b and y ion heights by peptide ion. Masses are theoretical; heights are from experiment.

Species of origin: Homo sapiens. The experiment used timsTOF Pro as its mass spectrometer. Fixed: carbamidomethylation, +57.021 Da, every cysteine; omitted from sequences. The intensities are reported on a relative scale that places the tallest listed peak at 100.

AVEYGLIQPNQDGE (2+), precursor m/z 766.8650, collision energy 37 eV
300.155|95.4 (b3), 448.167|66.3 (y4), 463.219|44.2 (b4), 520.240|12.8 (b5), 633.324|98.8 (b6)
659.263|100.0 (y6), 746.408|46.5 (b7), 787.322|52.3 (y7), 874.467|64.0 (b8), 1070.511|25.6 (y10)
1085.563|52.3 (b10)

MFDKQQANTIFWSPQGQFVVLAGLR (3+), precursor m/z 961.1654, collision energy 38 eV
345.224|45.2 (y3), 416.262|78.2 (y4), 529.346|57.3 (y5), 532.745|79.8 (b9++), 589.287|69.3 (b10++)
594.348|80.7 (y11++), 628.414|56.4 (y6), 642.875|70.9 (y12++), 662.821|95.9 (b11++), 686.391|83.1 (y13++)
727.482|59.7 (y7), 755.861|100.0 (b12++), 778.355|47.6 (b6), 779.430|49.2 (y14++), 799.377|68.6 (b13++)
849.392|49.2 (b7), 852.965|69.3 (y15++), 874.551|47.6 (y8), 911.933|70.2 (b15++), 963.435|55.7 (b8)
1002.609|30.6 (y9), 1004.473|95.9 (b17++), 1017.052|41.9 (y18++), 1059.631|64.5 (y10), 1064.483|75.8 (b9)
1127.541|70.9 (b19++), 1177.567|40.3 (b10), 1284.742|19.4 (y12), 1324.635|50.0 (b11), 1371.774|50.0 (y13)
1510.715|39.5 (b12)

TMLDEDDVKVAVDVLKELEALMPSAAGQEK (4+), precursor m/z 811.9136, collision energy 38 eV
233.095|10.6 (b2), 276.155|4.3 (y2), 346.180|6.5 (b3), 394.201|39.3 (y8++), 404.214|3.4 (y3)
459.721|4.2 (y9++), 461.206|5.6 (b4), 461.235|8.1 (y4), 532.273|12.6 (y5), 573.771|2.9 (b10++)
590.249|4.9 (b5), 603.310|14.1 (y6), 609.290|8.7 (b11++), 658.824|5.9 (b12++), 690.342|32.3 (y7)
705.276|6.6 (b6), 716.337|5.2 (b13++), 765.871|3.6 (b14++), 787.394|100.0 (y8), 801.414|3.7 (y15++)
820.303|5.2 (b7), 822.413|4.4 (b15++), 857.956|3.9 (y16++), 886.461|3.1 (b16++), 907.490|3.2 (y17++)
918.435|15.3 (y9), 919.371|3.8 (b8), 950.982|5.2 (b17++), 965.004|2.9 (y18++), 1007.524|6.6 (b18++)
1014.538|2.7 (y19++), 1031.519|7.2 (y10), 1047.466|4.7 (b9), 1050.056|3.3 (y20++), 1072.046|6.5 (b19++)
1099.590|3.4 (y21++), 1102.556|6.2 (y11), 1107.564|10.8 (b20++), 1146.535|4.7 (b10), 1163.638|4.6 (y22++)
1164.106|4.5 (b21++), 1217.572|3.4 (b11), 1229.626|3.4 (b22++), 1231.599|4.3 (y12), 1316.640|3.3 (b12)
1344.683|2.6 (y13), 1431.667|2.3 (b13), 1473.725|2.1 (y14), 1530.736|2.1 (b14), 1643.820|1.9 (b15)

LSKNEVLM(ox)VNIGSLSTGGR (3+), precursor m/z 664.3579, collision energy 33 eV
392.732|100.0 (b7++), 477.242|58.9 (y5), 572.304|20.2 (b5), 590.326|33.9 (y6), 657.858|53.0 (b12++)
671.372|38.1 (b6), 677.358|33.3 (y7), 734.379|70.2 (y8), 784.456|44.7 (b7), 847.463|32.7 (y9)
931.492|23.8 (b8), 961.506|32.7 (y10), 1060.575|33.9 (y11), 1144.603|51.8 (b10), 1314.709|13.1 (b12)

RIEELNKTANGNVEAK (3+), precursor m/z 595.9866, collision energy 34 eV
446.261|54.2 (y4), 492.777|73.4 (b8++), 528.278|80.7 (b4), 528.296|9.2 (b9++), 617.325|23.9 (y6)
641.362|49.5 (b5), 670.849|67.0 (b12++), 694.362|56.9 (y13++), 731.368|10.1 (y7), 755.405|74.3 (b6)
802.405|85.3 (y8), 883.500|100.0 (b7), 903.453|8.3 (y9), 984.547|64.2 (b8)

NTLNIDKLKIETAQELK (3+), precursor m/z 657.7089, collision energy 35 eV
443.225|62.5 (b4), 556.309|5.3 (b5), 586.848|49.7 (y10++), 588.335|34.5 (y5), 650.895|47.4 (y11++)
692.396|100.0 (b12++), 708.409|52.6 (y12++), 764.951|45.0 (y13++), 818.425|23.4 (y7), 821.972|76.6 (y14++)
878.514|61.4 (y15++), 929.038|69.6 (y16++), 931.509|28.1 (y8), 1040.610|21.6 (b9), 1059.604|25.1 (y9)

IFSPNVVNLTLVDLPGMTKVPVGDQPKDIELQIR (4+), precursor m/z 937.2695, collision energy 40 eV
348.192|100.0 (b3), 445.245|76.1 (b4), 559.287|58.1 (b5), 658.356|56.4 (b6), 757.424|40.2 (b7)
804.441|39.3 (y14++), 984.551|69.2 (b9), 1111.104|60.7 (y20++), 1274.694|70.9 (y23++), 1331.236|51.3 (y24++)

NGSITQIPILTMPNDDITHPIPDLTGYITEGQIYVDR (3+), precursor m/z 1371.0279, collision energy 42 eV
601.294|21.1 (b6), 714.378|89.9 (b7), 814.420|8.3 (y14++), 920.460|73.4 (y16++), 1080.532|100.0 (y9)
1269.687|38.5 (b12), 1699.353|50.4 (y30++)

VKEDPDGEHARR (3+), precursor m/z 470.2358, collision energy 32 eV
363.194|94.5 (y6++), 402.257|51.0 (y3), 469.234|100.0 (y8++), 591.268|88.3 (y10++), 840.407|33.1 (y7)
1007.443|17.9 (b9)

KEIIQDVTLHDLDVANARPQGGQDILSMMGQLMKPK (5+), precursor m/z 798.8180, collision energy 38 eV
503.301|51.7 (y4), 532.277|100.0 (y9++), 575.793|71.0 (y10++), 589.332|40.0 (b10++), 612.372|59.3 (b5)
616.385|70.4 (y5), 632.335|46.9 (y11++), 646.846|55.9 (b11++), 688.877|51.7 (y12++), 703.388|51.7 (b12++)
744.444|37.2 (y6), 801.465|41.4 (y7), 826.467|55.2 (b7), 845.954|44.1 (b15++), 902.976|53.1 (b16++)
927.515|29.0 (b8), 932.506|70.4 (y8), 979.997|71.0 (y18++), 1016.545|86.2 (b18++), 1063.546|14.5 (y9)
1150.578|56.5 (y10), 1150.587|52.4 (y21++), 1263.662|49.0 (y11), 1307.665|32.4 (b24++)

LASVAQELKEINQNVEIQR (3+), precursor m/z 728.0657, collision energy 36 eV
545.304|67.3 (y4), 644.373|18.2 (y5), 685.873|100.0 (y11++), 699.367|36.4 (b7), 758.416|42.7 (y6)
886.474|40.9 (y7), 906.484|70.9 (y15++), 956.018|60.9 (y16++), 999.534|56.3 (y17++), 1000.517|10.0 (y8)
1242.644|34.5 (y10)

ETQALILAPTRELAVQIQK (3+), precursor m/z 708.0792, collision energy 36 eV
516.314|32.9 (y4), 641.878|43.7 (y11++), 733.938|66.5 (y13++), 790.480|100.0 (y14++), 847.022|55.7 (y15++)
882.541|44.3 (y16++)

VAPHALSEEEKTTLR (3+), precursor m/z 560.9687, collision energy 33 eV
389.251|45.7 (y3), 405.224|37.8 (b4), 476.262|75.6 (b5), 490.298|62.2 (y4), 618.393|100.0 (y5)
638.841|43.3 (y11++), 707.370|65.3 (y12++), 747.436|67.7 (y6), 755.897|96.8 (y13++), 876.479|68.5 (y7)
934.463|34.6 (b9), 1092.553|44.1 (y9), 1205.637|21.3 (y10), 1276.674|40.9 (y11)

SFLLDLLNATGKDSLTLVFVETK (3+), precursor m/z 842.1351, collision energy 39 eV
235.108|59.9 (b2), 348.192|52.0 (b3), 476.271|57.2 (y4), 576.303|53.3 (b5), 623.340|66.5 (y5)
689.387|41.5 (b6), 690.393|55.9 (y12++), 694.875|61.9 (b13++), 722.408|84.9 (y6), 769.427|77.6 (y14++)
802.471|34.9 (b7), 804.946|94.1 (y15++), 835.492|84.2 (y7), 861.967|100.0 (y16++), 918.509|12.5 (y17++)
936.540|76.3 (y8), 975.051|68.4 (y18++), 987.551|30.3 (b9), 1032.565|72.4 (y19++), 1049.624|48.0 (y9)
1089.107|36.2 (y20++), 1145.620|71.7 (b11), 1145.649|50.0 (y21++), 1436.800|25.7 (y13)